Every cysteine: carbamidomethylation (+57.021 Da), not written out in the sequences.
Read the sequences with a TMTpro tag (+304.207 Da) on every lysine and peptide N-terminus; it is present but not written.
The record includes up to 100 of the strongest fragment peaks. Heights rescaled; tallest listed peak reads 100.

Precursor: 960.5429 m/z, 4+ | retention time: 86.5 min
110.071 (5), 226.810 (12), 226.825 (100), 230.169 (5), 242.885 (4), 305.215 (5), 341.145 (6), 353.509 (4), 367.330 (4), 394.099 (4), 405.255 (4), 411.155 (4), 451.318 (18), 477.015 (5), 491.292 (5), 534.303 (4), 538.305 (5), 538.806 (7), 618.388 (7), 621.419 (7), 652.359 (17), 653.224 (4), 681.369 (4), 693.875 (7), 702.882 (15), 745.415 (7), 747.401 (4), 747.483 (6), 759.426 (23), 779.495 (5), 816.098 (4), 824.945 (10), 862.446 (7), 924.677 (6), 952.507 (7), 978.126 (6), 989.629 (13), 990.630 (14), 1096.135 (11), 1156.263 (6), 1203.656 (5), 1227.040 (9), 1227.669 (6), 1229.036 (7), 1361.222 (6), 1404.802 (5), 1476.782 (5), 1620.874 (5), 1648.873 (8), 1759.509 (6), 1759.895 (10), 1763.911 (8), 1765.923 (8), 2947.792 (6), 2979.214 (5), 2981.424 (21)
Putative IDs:
1) ERLSLGDLDTLMPQDMINAKPISAAVK (very likely, 90%)
Mods: only the fixed ones
Elemental formula: C150[13C]21H291N37[15N]6O50S2
Bond coverage: 9 of 26
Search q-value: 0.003
Precursor neutral mass: 3838.142 Da
Annotated peaks:
305.215 cleaved tag
341.145 int. PQD
451.318 y1+
538.305 b7++
618.388 int. NAK
621.419 y3+
652.359 b9++
693.875 b10-H2O++
702.882 b10++
759.426 b11++
779.495 y5+
824.945 b12++
989.629 y7+
990.630 y7+ isotope
1096.135 y15++
1648.873 b12+

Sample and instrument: For digestion, trypsin was used. Mass spectrometer: Orbitrap Fusion Lumos.